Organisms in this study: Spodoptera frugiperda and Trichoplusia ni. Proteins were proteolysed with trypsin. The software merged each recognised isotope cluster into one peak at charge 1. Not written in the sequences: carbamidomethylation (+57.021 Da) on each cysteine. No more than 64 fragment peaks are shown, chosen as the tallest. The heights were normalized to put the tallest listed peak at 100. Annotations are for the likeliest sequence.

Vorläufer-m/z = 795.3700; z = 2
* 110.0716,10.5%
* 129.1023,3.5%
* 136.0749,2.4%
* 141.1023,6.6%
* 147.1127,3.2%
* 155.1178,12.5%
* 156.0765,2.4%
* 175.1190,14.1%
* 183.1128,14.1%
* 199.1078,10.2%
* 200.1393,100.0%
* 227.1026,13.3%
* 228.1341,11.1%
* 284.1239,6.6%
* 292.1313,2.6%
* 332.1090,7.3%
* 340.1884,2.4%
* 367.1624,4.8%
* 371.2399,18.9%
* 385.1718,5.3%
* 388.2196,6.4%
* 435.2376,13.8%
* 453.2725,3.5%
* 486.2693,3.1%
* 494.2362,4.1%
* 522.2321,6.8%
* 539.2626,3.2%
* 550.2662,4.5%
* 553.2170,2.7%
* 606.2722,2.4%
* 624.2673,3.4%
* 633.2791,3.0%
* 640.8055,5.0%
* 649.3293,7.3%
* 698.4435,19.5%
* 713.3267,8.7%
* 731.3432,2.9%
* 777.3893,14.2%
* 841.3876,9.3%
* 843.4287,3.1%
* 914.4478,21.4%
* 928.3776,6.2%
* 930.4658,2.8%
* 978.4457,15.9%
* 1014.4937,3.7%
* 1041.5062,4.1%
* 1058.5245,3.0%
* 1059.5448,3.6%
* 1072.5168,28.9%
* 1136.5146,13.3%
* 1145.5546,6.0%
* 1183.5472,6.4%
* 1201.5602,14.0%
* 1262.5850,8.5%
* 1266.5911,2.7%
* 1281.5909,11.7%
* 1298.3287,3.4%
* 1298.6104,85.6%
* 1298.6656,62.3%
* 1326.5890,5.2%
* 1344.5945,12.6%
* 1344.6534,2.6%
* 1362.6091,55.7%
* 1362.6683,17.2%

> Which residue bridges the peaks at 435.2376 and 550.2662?
The step is 115.0286; aspartate (D) has residue mass 115.0269 and matches it.

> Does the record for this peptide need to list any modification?
Yes, it is modified: oxidation on M12.

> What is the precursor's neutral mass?
The expression (m/z − 1.00728) × 2 evaluates to 1588.725 Da.

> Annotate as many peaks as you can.
immonium H at 110.0716 | immonium Y at 136.0749 | y1 at 175.1190 | a2 at 200.1393 | b2 at 228.1341 | int. PEG at 284.1239 | int. IPE at 340.1884 | y3-CH4SO at 371.2399 | int. PEGT at 385.1718 | y3 at 435.2376 | y4-CH4SO at 486.2693 | int. PEGTH at 522.2321 | y4 at 550.2662 | y10^2 at 633.2791 | y5-CH4SO at 649.3293 | y5 at 713.3267 | b7-H2O at 731.3432 | y6-CH4SO at 777.3893 | y6 at 841.3876 | y7-CH4SO at 914.4478 | y7 at 978.4457 | y9-CH4SO at 1072.5168 | y9 at 1136.5146 | y10-CH4SO at 1201.5602 | y11-CH4SO at 1298.6104 | y11-H2O at 1344.5945 | y11 at 1362.6091

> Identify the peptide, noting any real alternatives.
NIPEGTHQYDLM(ox)R
Confidence: firm